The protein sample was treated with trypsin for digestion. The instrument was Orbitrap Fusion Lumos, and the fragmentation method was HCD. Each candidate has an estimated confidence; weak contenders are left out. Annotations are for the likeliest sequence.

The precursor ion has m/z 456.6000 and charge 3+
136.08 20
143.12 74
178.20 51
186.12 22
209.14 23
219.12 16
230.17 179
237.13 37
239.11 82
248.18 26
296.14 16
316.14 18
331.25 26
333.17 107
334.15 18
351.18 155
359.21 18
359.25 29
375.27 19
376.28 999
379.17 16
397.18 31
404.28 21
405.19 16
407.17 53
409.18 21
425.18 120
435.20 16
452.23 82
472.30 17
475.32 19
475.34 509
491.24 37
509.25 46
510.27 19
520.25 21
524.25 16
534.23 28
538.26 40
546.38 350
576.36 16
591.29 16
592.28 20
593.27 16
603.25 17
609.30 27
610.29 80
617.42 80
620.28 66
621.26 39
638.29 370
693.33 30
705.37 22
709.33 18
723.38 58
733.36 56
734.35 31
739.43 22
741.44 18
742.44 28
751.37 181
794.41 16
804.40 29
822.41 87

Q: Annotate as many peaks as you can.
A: 186.12 -> a2, 209.14 -> int VH-CO, 230.17 -> intact tag, 237.13 -> int VH, 239.11 -> int HT, 296.14 -> int HTG, 333.17 -> b3-H2O, 334.15 -> b3-NH3, 351.18 -> b3, 359.25 -> y1-NH3, 376.28 -> y1, 425.18 -> int HTGE, 435.20 -> b4-NH3, 452.23 -> b4, 475.34 -> y2, 491.24 -> b5-H2O, 509.25 -> b5, 546.38 -> y3, 610.29 -> a6, 617.42 -> y4, 620.28 -> b6-H2O, 621.26 -> b6-NH3, 638.29 -> b6, 723.38 -> a7, 733.36 -> b7-H2O, 734.35 -> b7-NH3, 751.37 -> b7, 794.41 -> a8, 804.40 -> b8-H2O, 822.41 -> b8

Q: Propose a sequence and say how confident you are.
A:
1) NVHTGELAAVK[TMT6plex] (0.99)